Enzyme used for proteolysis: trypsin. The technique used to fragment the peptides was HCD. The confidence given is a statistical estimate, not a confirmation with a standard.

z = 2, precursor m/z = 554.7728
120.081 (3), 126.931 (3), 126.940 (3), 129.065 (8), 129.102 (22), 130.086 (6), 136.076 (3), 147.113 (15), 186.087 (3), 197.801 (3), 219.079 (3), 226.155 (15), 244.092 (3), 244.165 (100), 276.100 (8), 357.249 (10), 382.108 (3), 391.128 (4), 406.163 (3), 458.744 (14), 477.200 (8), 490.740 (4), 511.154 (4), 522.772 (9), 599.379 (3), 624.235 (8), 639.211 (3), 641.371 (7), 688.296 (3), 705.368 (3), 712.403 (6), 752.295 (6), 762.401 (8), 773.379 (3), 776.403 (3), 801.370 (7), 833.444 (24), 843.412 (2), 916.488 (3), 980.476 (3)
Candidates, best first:
1) GAM(ox)AM(diox)EIIPK	probable
Precursor error: +0.6 ppm | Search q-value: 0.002 | Neutral mass: 1107.531 Da
Peak annotations: b2 (129.065) | y1-H2O (129.102) | y1-NH3 (130.086) | y1 (147.113) | AM(ox) internal (219.079) | y2-H2O (226.155) | y2 (244.165) | b3 (276.100) | y3 (357.249) | M(ox)AM(diox) internal (382.108) | M(diox)EI internal (406.163) | y8-CH4SO^2 (458.744) | AM(diox)EI internal (477.200) | y8^2 (490.740) | M(ox)AM(diox)E internal (511.154) | prec-CH4SO^2 (522.772) | y5 (599.379) | b6 (639.211) | b7-CH4SO (688.296) | b7 (752.295) | y6 (762.401) | y7 (833.444) | y8 (980.476)